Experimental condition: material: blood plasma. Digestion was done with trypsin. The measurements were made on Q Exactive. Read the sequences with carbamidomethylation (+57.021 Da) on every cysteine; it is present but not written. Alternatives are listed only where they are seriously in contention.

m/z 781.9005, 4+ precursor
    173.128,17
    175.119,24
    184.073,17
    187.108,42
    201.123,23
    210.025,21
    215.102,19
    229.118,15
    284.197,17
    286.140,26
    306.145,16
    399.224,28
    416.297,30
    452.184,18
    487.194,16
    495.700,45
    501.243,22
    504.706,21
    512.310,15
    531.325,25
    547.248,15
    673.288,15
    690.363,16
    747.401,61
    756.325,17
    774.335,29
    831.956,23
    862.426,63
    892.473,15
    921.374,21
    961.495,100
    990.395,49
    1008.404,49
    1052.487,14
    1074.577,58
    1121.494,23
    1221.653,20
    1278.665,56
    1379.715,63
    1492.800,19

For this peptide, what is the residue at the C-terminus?
It is arginine (R).

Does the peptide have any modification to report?
Yes, record oxidation on M8.

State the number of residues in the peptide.
Peptide length = 28 residues.

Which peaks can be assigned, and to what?
y1 = 175.119 | y3 = 416.297 | y4 = 531.325 | y6 = 747.401 | y7 = 862.426 | y8 = 961.495 | y9 = 1074.577 | y10 = 1221.653 | y11 = 1278.665 | y12 = 1379.715 | y12^2 = 690.363 | y13 = 1492.800 | y15^2 = 831.956 | b6 = 673.288 | b7 = 774.335 | b8 = 921.374 | b9 = 1008.404 | b9^2 = 504.706 | b10 = 1121.494 | b2-18 = 184.073 | b7-18 = 756.325 | b8-18^2 = 452.184 | b9-18 = 990.395 | b9-18^2 = 495.700 | int. SI-28 = 173.128 | int. VD-28 = 187.108 | int. SI = 201.123 | int. VD = 215.102 | int. LD = 229.118 | int. IGL = 284.197 | int. DIG = 286.140 | int. TGF = 306.145 | int. LDIG = 399.224

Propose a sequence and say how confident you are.
NSERDATM[Oxidation]SILDIGLLTGFIVDTDDLKR
Chance of being right: 99%